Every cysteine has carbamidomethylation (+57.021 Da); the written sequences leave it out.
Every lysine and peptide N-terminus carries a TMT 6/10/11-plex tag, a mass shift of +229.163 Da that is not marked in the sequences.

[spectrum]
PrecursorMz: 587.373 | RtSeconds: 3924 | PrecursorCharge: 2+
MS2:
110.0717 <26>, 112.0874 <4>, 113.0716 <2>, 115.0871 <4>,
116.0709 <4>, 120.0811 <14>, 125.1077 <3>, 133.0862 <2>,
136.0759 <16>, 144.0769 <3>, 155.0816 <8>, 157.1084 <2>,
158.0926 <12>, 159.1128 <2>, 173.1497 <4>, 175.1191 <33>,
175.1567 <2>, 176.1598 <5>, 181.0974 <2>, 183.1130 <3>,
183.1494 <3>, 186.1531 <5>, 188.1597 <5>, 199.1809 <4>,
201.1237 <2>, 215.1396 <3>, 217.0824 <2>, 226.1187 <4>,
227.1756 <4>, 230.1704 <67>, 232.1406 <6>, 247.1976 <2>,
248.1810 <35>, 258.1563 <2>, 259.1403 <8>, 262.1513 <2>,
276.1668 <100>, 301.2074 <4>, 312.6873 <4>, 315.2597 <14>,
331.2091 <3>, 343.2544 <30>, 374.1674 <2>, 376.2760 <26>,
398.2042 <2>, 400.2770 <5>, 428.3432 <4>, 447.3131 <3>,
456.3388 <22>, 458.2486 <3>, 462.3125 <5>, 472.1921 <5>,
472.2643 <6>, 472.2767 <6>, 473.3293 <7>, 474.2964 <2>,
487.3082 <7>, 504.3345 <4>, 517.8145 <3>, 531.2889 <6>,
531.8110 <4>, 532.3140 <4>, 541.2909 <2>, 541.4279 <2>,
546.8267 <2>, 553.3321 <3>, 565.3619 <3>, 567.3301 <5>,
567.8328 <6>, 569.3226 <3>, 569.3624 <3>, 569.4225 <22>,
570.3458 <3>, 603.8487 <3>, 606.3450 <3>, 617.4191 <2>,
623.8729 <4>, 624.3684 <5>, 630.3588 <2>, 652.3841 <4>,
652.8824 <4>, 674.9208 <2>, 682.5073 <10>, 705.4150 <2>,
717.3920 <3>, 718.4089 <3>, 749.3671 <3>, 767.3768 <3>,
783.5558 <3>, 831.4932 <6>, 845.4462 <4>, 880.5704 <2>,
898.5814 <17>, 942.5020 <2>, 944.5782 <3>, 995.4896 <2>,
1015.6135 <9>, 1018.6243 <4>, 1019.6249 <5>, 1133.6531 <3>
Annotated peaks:
| m/z | ion |
|---|---|
| 175.1191 | y1 +R |
| 276.1668 | y2 +T |
| 718.4089 | y6 |
| 831.4932 | y7 +I |
| 343.2544 | b1 +L |
| 456.3388 | b2 +I |
| 569.4225 | b3 +L |
| 682.5073 | b4 +L |
| 783.5558 | b5 +T |
| 898.5814 | b6 +D |
| 157.1084 | y1-H2O |
| 158.0926 | y1-NH3 |
| 258.1563 | y2-H2O |
| 259.1403 | y2-NH3 |
| 374.1674 | y3-NH3 |
| 880.5704 | b6-H2O |
| 315.2597 | a1 |
| 428.3432 | a2 |
| 541.4279 | a3 |
| 112.0874 | imm R-NH3 |
| 230.1704 | intact tag |
First choice: LILLTDTR (99%)
Modified residues: only the fixed ones
Chemical formula: C50[13C]4H97N12[15N]O15
Theoretical neutral mass: 1172.7332 Da
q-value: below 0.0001
Species: Synechococcus elongatus
Observed mass: 1172.731 Da
Residues whose order the peaks leave open: none

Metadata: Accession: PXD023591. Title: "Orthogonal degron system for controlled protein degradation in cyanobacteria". The sample is from Synechococcus elongatus PCC 7942 = FACHB-805. The study installs and optimizes an orthogonal degron system for inducible, controlled protein degradation in the cyanobacterium Synechococcus elongatus PCC 7942. Proteome-wide effects were assessed by TMT-labelled quantitative proteomics comparing uninduced cultures with cultures induced for 2 h and 4 h, three replicates each, all multiplexed in one run. Sample conditions: strain: PCC 7942; method: TMT labelling, nanoLC-MS/MS Q Exactive HF-X, HCD DDA; mixed conditions: uninduced, 2 h induced, 4 h induced degron system (3 replicates each). Digestion protease: trypsin.